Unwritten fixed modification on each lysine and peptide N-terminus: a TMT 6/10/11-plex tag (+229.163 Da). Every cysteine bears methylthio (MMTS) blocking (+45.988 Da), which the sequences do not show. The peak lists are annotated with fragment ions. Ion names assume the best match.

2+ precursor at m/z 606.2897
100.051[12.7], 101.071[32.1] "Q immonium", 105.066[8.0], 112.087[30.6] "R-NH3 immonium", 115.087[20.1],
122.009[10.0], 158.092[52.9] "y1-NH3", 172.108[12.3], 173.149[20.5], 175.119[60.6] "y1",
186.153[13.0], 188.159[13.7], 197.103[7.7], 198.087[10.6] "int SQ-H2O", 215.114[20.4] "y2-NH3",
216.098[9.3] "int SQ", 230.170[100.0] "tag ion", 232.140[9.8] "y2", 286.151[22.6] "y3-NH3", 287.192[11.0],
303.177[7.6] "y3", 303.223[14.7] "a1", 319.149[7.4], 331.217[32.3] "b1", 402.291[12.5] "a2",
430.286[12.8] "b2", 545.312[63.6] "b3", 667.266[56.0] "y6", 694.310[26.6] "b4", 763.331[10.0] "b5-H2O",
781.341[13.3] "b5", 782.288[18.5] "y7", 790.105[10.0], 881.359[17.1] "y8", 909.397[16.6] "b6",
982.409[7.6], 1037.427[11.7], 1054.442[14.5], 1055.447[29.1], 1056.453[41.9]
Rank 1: TVDCSQAGR
How sure: 99%
Modified residues: only the fixed ones; Molecular formula: C44[13C]4H83N14[15N]O17S2; Calculated mass: 1210.5637 Da; Mass error: +0.9 ppm; Matched intensity: 72%; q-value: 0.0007; From protein: Filamin C (FLNC, A0A5F9DNN5); Taxon: Oryctolagus cuniculus; Observed mass: 1210.565 Da

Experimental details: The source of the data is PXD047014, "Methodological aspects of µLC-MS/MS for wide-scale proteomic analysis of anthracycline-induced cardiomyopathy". The biological material was derived from Oryctolagus cuniculus. The peptides come from proteins digested with trypsin. Spectra were acquired by HCD fragmentation; the instrument was Q Exactive.